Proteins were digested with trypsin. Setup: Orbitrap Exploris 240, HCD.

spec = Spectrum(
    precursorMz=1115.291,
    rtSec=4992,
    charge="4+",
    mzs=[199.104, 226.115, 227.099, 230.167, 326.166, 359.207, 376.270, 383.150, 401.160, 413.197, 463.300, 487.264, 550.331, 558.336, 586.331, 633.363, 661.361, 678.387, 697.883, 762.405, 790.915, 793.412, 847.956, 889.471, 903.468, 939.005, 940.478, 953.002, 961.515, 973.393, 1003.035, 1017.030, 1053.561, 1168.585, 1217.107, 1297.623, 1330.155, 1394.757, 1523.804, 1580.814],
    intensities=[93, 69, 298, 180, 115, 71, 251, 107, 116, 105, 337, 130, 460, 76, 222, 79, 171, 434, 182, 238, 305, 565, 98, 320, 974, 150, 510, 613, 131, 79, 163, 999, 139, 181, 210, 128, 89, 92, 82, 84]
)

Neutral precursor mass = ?
The neutral mass is 4457.135 Da, from (m/z − 1.00728) × 4.

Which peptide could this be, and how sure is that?
(+229.16)-EQVPARELLEEGPQVQPSSEPEVSSTQEDLFDQSSK(+229.16)
Confidence: 99%

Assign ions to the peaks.
b16^2 (1017.030), b14^2 (903.468), b15^2 (953.002), y5 (793.412), y6 (940.478), y3 (550.331), y4 (678.387), y2 (463.300), b12^2 (790.915), internal EP (227.099), y1 (376.270), b11^2 (762.405), b3 (586.331), b20^2 (1217.107), b10^2 (697.883), y8 (1168.585), whole tag (230.167), y4-NH3 (661.361), y7 (1053.561), b2 (487.264), y9 (1297.623), internal PSSE (401.160), internal PEV (326.166), internal PEVS (413.197), internal EP-CO (199.104), b10 (1394.757), b22^2 (1330.155), b12 (1580.814), b11 (1523.804), b9^2 (633.363), a3 (558.336), b1 (359.207), internal PQ (226.115)

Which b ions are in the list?
b1, b2, b3, b9, b10, b11, b12, b14, b15, b16, b20 and b22.